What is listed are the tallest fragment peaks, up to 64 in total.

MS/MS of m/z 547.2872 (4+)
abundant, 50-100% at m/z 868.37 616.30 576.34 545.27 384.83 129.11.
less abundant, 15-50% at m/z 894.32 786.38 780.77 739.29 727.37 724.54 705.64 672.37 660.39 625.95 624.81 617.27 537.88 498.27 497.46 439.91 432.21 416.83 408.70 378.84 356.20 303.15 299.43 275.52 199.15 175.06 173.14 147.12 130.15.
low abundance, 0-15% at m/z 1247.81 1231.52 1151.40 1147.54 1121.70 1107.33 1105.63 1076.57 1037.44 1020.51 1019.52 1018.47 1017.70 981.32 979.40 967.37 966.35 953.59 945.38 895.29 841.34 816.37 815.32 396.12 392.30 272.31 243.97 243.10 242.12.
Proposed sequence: ASHQAMLQQRPPPQALEQR (confidence 0.99)
Modified residues: none | Formula: C92H152N32O28S | Cleavages seen: 12 of 18
Fragment ions:
* 175.06 = y1
* 303.15 = y2
* 384.83 = b10 3+
* 396.12 = a4
* 416.83 = b11 3+
* 432.21 = y3
* 545.27 = y4
* 576.34 = b10 2+
* 616.30 = y5
* 617.27 = y5 isotope
* 624.81 = b11 2+
* 660.39 = y11 2+
* 705.64 = y18 3+
* 724.54 = y12 2+
* 727.37 = y6-NH3
* 739.29 = b7
* 780.77 = y13 2+
* 786.38 = b14 2+
* 841.34 = y7
* 1151.40 = b10
* 1231.52 = b11-NH3

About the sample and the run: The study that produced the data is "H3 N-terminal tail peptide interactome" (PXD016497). Sampled organism(s): Xenopus laevis. The sample: material: egg extract; extract: biotinylated H3.3 N-terminal tail peptide pull-down, streptavidin beads. The digestion used trypsin. Instrument and fragmentation method: Orbitrap Fusion, HCD. MS2 resolution: low (0.5 m/z tolerance).